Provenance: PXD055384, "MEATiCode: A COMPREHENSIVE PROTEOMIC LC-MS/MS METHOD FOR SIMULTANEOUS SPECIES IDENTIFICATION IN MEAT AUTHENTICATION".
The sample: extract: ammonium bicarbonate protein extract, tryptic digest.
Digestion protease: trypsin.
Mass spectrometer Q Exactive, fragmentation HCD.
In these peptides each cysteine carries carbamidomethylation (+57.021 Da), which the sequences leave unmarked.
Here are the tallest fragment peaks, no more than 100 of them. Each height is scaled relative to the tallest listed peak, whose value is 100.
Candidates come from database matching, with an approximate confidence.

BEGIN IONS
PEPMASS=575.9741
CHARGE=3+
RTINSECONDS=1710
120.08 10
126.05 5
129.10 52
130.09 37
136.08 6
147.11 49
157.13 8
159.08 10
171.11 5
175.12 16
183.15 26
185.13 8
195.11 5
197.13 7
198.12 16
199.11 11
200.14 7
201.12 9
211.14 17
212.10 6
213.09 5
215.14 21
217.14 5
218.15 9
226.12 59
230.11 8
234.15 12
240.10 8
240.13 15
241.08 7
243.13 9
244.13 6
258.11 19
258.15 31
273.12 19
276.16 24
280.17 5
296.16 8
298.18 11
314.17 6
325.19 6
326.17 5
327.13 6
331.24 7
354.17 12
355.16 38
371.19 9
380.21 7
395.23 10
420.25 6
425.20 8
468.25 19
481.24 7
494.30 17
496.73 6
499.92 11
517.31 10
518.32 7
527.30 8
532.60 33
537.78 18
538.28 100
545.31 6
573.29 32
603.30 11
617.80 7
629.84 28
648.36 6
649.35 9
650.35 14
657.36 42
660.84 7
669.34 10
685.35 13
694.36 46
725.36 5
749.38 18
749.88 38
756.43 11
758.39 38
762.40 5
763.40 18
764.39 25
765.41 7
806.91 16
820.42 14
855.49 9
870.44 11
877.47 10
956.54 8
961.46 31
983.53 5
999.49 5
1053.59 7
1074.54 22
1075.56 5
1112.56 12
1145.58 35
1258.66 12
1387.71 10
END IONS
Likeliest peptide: LPQEIALSDRPTEEK (0.99)
Molecular formula: C74H124N20O27
Backbone bonds with an ion: 11 of 14
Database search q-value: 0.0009
Protein match: Protein phosphatase 1 regulatory subunit 3A (PPP1R3A, A0A8V0X902)
Organism: Gallus gallus
Matched peaks:
| m/z | ion |
|---|---|
| 147.11 | y1 |
| 276.16 | y2 |
| 603.30 | y5 |
| 380.21 | y6^2+ |
| 961.46 | y8 |
| 481.24 | y8^2+ |
| 1074.54 | y9 |
| 537.78 | y9^2+ |
| 1145.58 | y10 |
| 573.29 | y10^2+ |
| 1258.66 | y11 |
| 629.84 | y11^2+ |
| 1387.71 | y12 |
| 694.36 | y12^2+ |
| 758.39 | y13^2+ |
| 806.91 | y14^2+ |
| 538.28 | y14^3+ |
| 211.14 | b2 |
| 468.25 | b4 |
| 129.10 | y1-18 |
| 130.09 | y1-17 |
| 258.15 | y2-18 |
| 685.35 | y12-18^2+ |
| 749.38 | y13-18^2+ |
| 749.88 | y13-17^2+ |
| 183.15 | a2 |
| 296.16 | internal EIA-18 |
| 314.17 | internal EIA |
| 355.16 | internal PQE |
| 371.19 | internal QEI |